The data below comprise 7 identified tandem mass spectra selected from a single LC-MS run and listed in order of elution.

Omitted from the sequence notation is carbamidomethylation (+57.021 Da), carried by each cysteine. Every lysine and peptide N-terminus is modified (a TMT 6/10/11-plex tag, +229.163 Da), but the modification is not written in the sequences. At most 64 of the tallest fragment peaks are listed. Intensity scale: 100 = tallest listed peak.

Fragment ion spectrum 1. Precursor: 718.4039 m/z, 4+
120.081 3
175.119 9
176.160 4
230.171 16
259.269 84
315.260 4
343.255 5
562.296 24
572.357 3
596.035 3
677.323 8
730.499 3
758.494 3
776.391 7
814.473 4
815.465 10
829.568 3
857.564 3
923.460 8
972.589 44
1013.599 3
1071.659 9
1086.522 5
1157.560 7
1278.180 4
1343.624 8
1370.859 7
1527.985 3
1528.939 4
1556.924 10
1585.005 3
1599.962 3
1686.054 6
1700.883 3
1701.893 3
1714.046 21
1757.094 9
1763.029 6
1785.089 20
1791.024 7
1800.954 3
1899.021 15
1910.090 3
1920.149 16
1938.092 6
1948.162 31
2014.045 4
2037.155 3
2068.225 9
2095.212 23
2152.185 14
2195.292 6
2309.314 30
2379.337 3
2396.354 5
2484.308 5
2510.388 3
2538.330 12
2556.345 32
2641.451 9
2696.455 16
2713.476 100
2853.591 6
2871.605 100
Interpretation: GNKVDVVKGEAYFVDSNSVR (99%)
Bonds covered: 16 of 19
Source protein: Dihydrolipoyl dehydrogenase (pdhD, P21880)
Location: 109-128
Organism: Bacillus subtilis
Marked peaks:
120.081 3 F immonium
175.119 9 y_1
176.160 4 ?
230.171 16 intact tag
259.269 84 ?
315.260 4 ?
343.255 5 ?
562.296 24 y_5
572.357 3 int KVD
596.035 3 ?
677.323 8 y_6
730.499 3 a_3
758.494 3 b_3
776.391 7 y_7
814.473 4 ?
815.465 10 ?
829.568 3 a_4
857.564 3 b_4
923.460 8 y_8
972.589 44 b_5
1013.599 3 ?
1071.659 9 b_6
1086.522 5 y_9
1157.560 7 y_10
1278.180 4 ?
1343.624 8 y_12
1370.859 7 ?
1527.985 3 b_8
1528.939 4 ?
1556.924 10 ?
1585.005 3 b_9
1599.962 3 ?
1686.054 6 a_10
1700.883 3 y_13
1701.893 3 y_13 M+1
1714.046 21 b_10
1757.094 9 a_11
1763.029 6 ?
1785.089 20 b_11
1791.024 7 ?
1800.954 3 ?
1899.021 15 y_15
1910.090 3 ?
1920.149 16 a_12
1938.092 6 ?
1948.162 31 b_12
2014.045 4 y_16
2037.155 3 ?
2068.225 9 ?
2095.212 23 b_13
2152.185 14 ?
2195.292 6 ?
2309.314 30 b_15
2379.337 3 b_16-NH3
2396.354 5 b_16
2484.308 5 ?
2510.388 3 b_17
2538.330 12 ?
2556.345 32 ?
2641.451 9 ?
2696.455 16 ?
2713.476 100 ?
2853.591 6 ?
2871.605 100 ?

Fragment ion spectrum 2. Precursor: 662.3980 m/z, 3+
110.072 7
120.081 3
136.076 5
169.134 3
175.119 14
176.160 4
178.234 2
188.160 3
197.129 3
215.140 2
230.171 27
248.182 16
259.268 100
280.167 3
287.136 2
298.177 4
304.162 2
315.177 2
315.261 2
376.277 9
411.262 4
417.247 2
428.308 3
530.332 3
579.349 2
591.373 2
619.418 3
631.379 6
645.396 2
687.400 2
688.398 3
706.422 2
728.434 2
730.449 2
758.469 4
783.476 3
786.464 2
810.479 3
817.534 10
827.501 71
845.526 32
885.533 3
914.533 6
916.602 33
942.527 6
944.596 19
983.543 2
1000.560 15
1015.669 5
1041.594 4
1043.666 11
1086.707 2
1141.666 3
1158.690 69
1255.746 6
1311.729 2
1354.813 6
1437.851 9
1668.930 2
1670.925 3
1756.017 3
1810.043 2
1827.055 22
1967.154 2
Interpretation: SKGNVVDPVTLIER (99%)
Bonds covered: 11 of 13
Source protein: Methionine--tRNA ligase (metG, P37465)
Location: 315-328
Organism: Bacillus subtilis
Marked peaks:
110.072 7 ?
120.081 3 ?
136.076 5 ?
169.134 3 int PV-CO
175.119 14 y_1
176.160 4 ?
178.234 2 ?
188.160 3 ?
197.129 3 int PV
215.140 2 int TL
230.171 27 intact tag
248.182 16 ?
259.268 100 ?
280.167 3 int PVT-H2O
287.136 2 y_2-NH3
298.177 4 int PVT
304.162 2 y_2
315.177 2 ?
315.261 2 ?
376.277 9 ?
411.262 4 int PVTL
417.247 2 y_3
428.308 3 ?
530.332 3 y_4
579.349 2 ?
591.373 2 ?
619.418 3 ?
631.379 6 y_5
645.396 2 ?
687.400 2 ?
688.398 3 ?
706.422 2 ?
728.434 2 b_10++
730.449 2 y_6
758.469 4 ?
783.476 3 ?
786.464 2 ?
810.479 3 y_7-NH3
817.534 10 a_4
827.501 71 y_7
845.526 32 b_4
885.533 3 ?
914.533 6 ?
916.602 33 a_5
942.527 6 y_8
944.596 19 b_5
983.543 2 ?
1000.560 15 ?
1015.669 5 a_6
1041.594 4 y_9
1043.666 11 b_6
1086.707 2 ?
1141.666 3 b_7-NH3
1158.690 69 b_7
1255.746 6 b_8
1311.729 2 y_12
1354.813 6 b_9
1437.851 9 b_10-H2O
1668.930 2 ?
1670.925 3 ?
1756.017 3 ?
1810.043 2 ?
1827.055 22 ?
1967.154 2 ?

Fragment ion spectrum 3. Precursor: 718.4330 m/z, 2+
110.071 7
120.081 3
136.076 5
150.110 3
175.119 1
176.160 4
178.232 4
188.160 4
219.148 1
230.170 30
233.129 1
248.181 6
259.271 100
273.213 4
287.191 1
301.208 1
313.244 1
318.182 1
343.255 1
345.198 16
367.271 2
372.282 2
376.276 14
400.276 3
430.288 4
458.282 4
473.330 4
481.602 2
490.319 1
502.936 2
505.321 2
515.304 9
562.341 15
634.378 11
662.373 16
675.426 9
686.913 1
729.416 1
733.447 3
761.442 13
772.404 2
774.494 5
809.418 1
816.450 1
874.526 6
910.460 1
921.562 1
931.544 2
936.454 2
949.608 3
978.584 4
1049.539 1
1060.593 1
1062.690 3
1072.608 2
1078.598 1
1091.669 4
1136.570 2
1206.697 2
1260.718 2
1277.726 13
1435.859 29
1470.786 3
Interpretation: DIGFVIGEK (99%)
Bonds covered: 8 of 8
Source protein: Uncharacterized protein YkgA (ykgA, O34497)
Location: 90-98
Organism: Bacillus subtilis
Marked peaks:
110.071 7 ?
120.081 3 F immonium
136.076 5 ?
150.110 3 ?
175.119 1 ?
176.160 4 ?
178.232 4 ?
188.160 4 ?
219.148 1 ?
230.170 30 intact tag
233.129 1 ?
248.181 6 ?
259.271 100 ?
273.213 4 ?
287.191 1 ?
301.208 1 ?
313.244 1 ?
318.182 1 int IGF
343.255 1 ?
345.198 16 b_1
367.271 2 ?
372.282 2 ?
376.276 14 y_1
400.276 3 ?
430.288 4 a_2
458.282 4 b_2
473.330 4 ?
481.602 2 ?
490.319 1 ?
502.936 2 ?
505.321 2 y_2
515.304 9 b_3
562.341 15 y_3
634.378 11 a_4
662.373 16 b_4
675.426 9 y_4
686.913 1 ?
729.416 1 ?
733.447 3 a_5
761.442 13 b_5
772.404 2 ?
774.494 5 y_5
809.418 1 ?
816.450 1 ?
874.526 6 b_6
910.460 1 ?
921.562 1 y_6
931.544 2 b_7
936.454 2 ?
949.608 3 ?
978.584 4 y_7
1049.539 1 ?
1060.593 1 b_8
1062.690 3 ?
1072.608 2 ?
1078.598 1 ?
1091.669 4 y_8
1136.570 2 ?
1206.697 2 ?
1260.718 2 ?
1277.726 13 ?
1435.859 29 prec
1470.786 3 ?

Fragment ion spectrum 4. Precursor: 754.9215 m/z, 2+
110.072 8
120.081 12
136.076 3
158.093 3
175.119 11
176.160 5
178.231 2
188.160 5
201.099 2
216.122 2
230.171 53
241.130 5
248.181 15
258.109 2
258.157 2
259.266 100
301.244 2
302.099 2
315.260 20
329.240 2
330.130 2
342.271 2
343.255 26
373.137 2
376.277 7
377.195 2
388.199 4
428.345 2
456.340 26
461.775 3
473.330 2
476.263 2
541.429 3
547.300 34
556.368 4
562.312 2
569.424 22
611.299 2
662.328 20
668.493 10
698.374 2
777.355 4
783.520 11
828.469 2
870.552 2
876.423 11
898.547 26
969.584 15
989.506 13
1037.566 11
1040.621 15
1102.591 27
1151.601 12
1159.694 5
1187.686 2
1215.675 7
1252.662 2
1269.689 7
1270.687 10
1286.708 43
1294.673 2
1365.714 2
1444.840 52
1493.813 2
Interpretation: ILIVDDAAFM[Oxidation]R (99%)
Bonds covered: 10 of 10
Source protein: Chemotaxis protein CheY (cheY, P24072)
Location: 5-15
Organism: Bacillus subtilis
Marked peaks:
110.072 8 ?
120.081 12 F immonium
136.076 3 ?
158.093 3 y_1-NH3
175.119 11 y_1
176.160 5 ?
178.231 2 ?
188.160 5 ?
201.099 2 ?
216.122 2 ?
230.171 53 intact tag
241.130 5 ?
248.181 15 ?
258.109 2 int DAA
258.157 2 y_2-CH4SO
259.266 100 ?
301.244 2 ?
302.099 2 int DDA
315.260 20 a_1
329.240 2 ?
330.130 2 int VDD
342.271 2 ?
343.255 26 b_1
373.137 2 int DDAA
376.277 7 ?
377.195 2 ?
388.199 4 ?
428.345 2 a_2
456.340 26 b_2
461.775 3 ?
473.330 2 ?
476.263 2 y_4-CH4SO
541.429 3 a_3
547.300 34 y_5-CH4SO
556.368 4 ?
562.312 2 ?
569.424 22 b_3
611.299 2 y_5
662.328 20 y_6-CH4SO
668.493 10 b_4
698.374 2 ?
777.355 4 y_7-CH4SO
783.520 11 b_5
828.469 2 ?
870.552 2 a_6
876.423 11 y_8-CH4SO
898.547 26 b_6
969.584 15 b_7
989.506 13 y_9-CH4SO
1037.566 11 ?
1040.621 15 b_8
1102.591 27 y_10-CH4SO
1151.601 12 ?
1159.694 5 a_9
1187.686 2 b_9
1215.675 7 ?
1252.662 2 ?
1269.689 7 ?
1270.687 10 ?
1286.708 43 ?
1294.673 2 ?
1365.714 2 ?
1444.840 52 ?
1493.813 2 ?

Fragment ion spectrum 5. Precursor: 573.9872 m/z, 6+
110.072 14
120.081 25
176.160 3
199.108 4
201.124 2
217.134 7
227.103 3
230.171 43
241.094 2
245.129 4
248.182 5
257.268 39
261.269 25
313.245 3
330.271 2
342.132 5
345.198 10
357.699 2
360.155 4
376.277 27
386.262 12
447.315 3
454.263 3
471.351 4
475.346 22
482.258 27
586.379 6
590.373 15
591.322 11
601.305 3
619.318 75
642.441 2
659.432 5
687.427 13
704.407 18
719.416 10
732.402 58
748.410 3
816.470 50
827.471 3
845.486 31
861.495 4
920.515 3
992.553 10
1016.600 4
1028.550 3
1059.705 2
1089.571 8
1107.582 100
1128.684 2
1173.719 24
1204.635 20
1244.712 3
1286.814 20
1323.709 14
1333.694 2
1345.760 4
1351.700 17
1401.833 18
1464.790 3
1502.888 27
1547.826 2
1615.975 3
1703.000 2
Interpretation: DHHIIFDPFLTGNSLTDIKPEDVK (99%)
Bonds covered: 21 of 23
Source protein: UPF0173 metal-dependent hydrolase YtkL (ytkL, Q795U4)
Location: 17-40
Organism: Bacillus subtilis
Marked peaks:
110.072 14 H immonium
120.081 25 F immonium
176.160 3 ?
199.108 4 int PE-CO
201.124 2 int SL
217.134 7 int PF-CO
227.103 3 int PE
230.171 43 intact tag
241.094 2 ?
245.129 4 int PF
248.182 5 ?
257.268 39 ?
261.269 25 ?
313.245 3 ?
330.271 2 ?
342.132 5 int PED
345.198 10 b_1
357.699 2 b_4-H2O++
360.155 4 int FDP
376.277 27 y_1
386.262 12 ?
447.315 3 ?
454.263 3 a_2
471.351 4 int IK
475.346 22 y_2
482.258 27 b_2
586.379 6 int DIK
590.373 15 y_3
591.322 11 a_3
601.305 3 b_3-H2O
619.318 75 b_3
642.441 2 ?
659.432 5 ?
687.427 13 int TDIK
704.407 18 a_4
719.416 10 y_4
732.402 58 b_4
748.410 3 ?
816.470 50 y_5
827.471 3 b_5-H2O
845.486 31 b_5
861.495 4 ?
920.515 3 ?
992.553 10 b_6
1016.600 4 ?
1028.550 3 ?
1059.705 2 ?
1089.571 8 b_7-H2O
1107.582 100 b_7
1128.684 2 ?
1173.719 24 y_6
1204.635 20 b_8
1244.712 3 ?
1286.814 20 y_7
1323.709 14 a_9
1333.694 2 b_9-H2O
1345.760 4 ?
1351.700 17 b_9
1401.833 18 y_8
1464.790 3 b_10
1502.888 27 y_9
1547.826 2 ?
1615.975 3 y_10
1703.000 2 y_11

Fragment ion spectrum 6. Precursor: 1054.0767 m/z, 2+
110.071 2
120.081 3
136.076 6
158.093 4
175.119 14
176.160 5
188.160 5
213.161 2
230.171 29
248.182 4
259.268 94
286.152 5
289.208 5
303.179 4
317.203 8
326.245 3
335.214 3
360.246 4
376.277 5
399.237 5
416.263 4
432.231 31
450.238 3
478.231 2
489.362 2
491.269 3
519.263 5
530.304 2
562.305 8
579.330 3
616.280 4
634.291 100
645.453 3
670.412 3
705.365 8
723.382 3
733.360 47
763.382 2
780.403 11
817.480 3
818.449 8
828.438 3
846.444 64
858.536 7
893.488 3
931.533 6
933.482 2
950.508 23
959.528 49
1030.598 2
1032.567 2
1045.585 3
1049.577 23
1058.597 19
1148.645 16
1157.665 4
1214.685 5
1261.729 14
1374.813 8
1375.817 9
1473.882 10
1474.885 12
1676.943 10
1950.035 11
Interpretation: SDSDVLLVVGIGGSYLGAR (90%)
Bonds covered: 16 of 18
Source protein: Glucose-6-phosphate isomerase (pgi, P80860)
Location: 71-89
Organism: Bacillus subtilis
Marked peaks:
110.071 2 ?
120.081 3 ?
136.076 6 Y immonium
158.093 4 y_1-NH3
175.119 14 y_1
176.160 5 ?
188.160 5 ?
213.161 2 int VL
230.171 29 intact tag
248.182 4 ?
259.268 94 ?
286.152 5 y_3-NH3
289.208 5 a_1
303.179 4 y_3
317.203 8 b_1
326.245 3 int VLL
335.214 3 ?
360.246 4 ?
376.277 5 ?
399.237 5 y_4-NH3
416.263 4 y_4
432.231 31 b_2
450.238 3 ?
478.231 2 ?
489.362 2 ?
491.269 3 a_3
519.263 5 b_3
530.304 2 ?
562.305 8 y_5-NH3
579.330 3 y_5
616.280 4 b_4-H2O
634.291 100 b_4
645.453 3 ?
670.412 3 ?
705.365 8 y_7-H2O
723.382 3 y_7
733.360 47 b_5
763.382 2 y_8-NH3
780.403 11 y_8
817.480 3 ?
818.449 8 a_6
828.438 3 b_6-H2O
846.444 64 b_6
858.536 7 ?
893.488 3 y_9
931.533 6 a_7
933.482 2 y_10-NH3
950.508 23 y_10
959.528 49 b_7
1030.598 2 a_8
1032.567 2 ?
1045.585 3 ?
1049.577 23 y_11
1058.597 19 b_8
1148.645 16 y_12
1157.665 4 b_9
1214.685 5 b_10
1261.729 14 y_13
1374.813 8 y_14
1375.817 9 y_14 M+1
1473.882 10 y_15
1474.885 12 y_15 M+1
1676.943 10 ?
1950.035 11 ?

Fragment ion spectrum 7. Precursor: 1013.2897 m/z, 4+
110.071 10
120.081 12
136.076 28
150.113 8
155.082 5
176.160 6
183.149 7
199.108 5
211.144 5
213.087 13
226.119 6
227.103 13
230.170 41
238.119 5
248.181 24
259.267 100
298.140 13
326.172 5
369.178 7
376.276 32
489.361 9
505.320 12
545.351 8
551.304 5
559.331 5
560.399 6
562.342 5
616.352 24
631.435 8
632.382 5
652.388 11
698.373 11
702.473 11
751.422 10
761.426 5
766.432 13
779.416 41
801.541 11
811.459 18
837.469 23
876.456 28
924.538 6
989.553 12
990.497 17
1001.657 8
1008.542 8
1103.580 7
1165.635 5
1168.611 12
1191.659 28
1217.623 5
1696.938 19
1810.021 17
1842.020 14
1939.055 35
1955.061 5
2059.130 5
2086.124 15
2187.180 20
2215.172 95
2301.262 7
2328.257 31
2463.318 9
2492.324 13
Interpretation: TGYFLLEDGNKIEFELYPEAAPGTVANFEK (99%)
Bonds covered: 17 of 29
Source protein: Peptidyl-prolyl cis-trans isomerase B (ppiB, P35137)
Location: 3-32
Organism: Bacillus subtilis
Marked peaks:
110.071 10 ?
120.081 12 F immonium
136.076 28 Y immonium
150.113 8 ?
155.082 5 int PG
176.160 6 ?
183.149 7 ?
199.108 5 int PE-CO
211.144 5 ?
213.087 13 ?
226.119 6 int APG
227.103 13 int PE
230.170 41 intact tag
238.119 5 ?
248.181 24 ?
259.267 100 ?
298.140 13 int PEA
326.172 5 ?
369.178 7 int PEAA
376.276 32 y_1
489.361 9 ?
505.320 12 y_2
545.351 8 ?
551.304 5 b_3
559.331 5 ?
560.399 6 ?
562.342 5 ?
616.352 24 ?
631.435 8 ?
632.382 5 ?
652.388 11 y_3
698.373 11 b_4
702.473 11 ?
751.422 10 ?
761.426 5 ?
766.432 13 y_4
779.416 41 ?
801.541 11 ?
811.459 18 b_5
837.469 23 y_5
876.456 28 ?
924.538 6 b_6
989.553 12 ?
990.497 17 ?
1001.657 8 ?
1008.542 8 ?
1103.580 7 ?
1165.635 5 ?
1168.611 12 b_8
1191.659 28 y_9
1217.623 5 ?
1696.938 19 b_11
1810.021 17 b_12
1842.020 14 ?
1939.055 35 b_13
1955.061 5 ?
2059.130 5 ?
2086.124 15 b_14
2187.180 20 a_15
2215.172 95 b_15
2301.262 7 ?
2328.257 31 b_16
2463.318 9 ?
2492.324 13 ?

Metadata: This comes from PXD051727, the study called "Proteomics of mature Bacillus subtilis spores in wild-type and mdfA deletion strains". The sample comes from Bacillus subtilis PY79. Spores lysed in 8 M urea, reduced with TCEP, alkylated with chloroacetamide, digested with LysC and trypsin, C18 desalted, TMT10plex labelled, high-pH reversed-phase fractionated into 8 fractions; nano-UPLC C18 with Orbitrap Fusion Lumos HCD data-dependent acquisition. Sample details: strain: PY79; material: mature spores; extract: high pH reversed-phase peptide fraction; fraction: 5. The protease here was trypsin.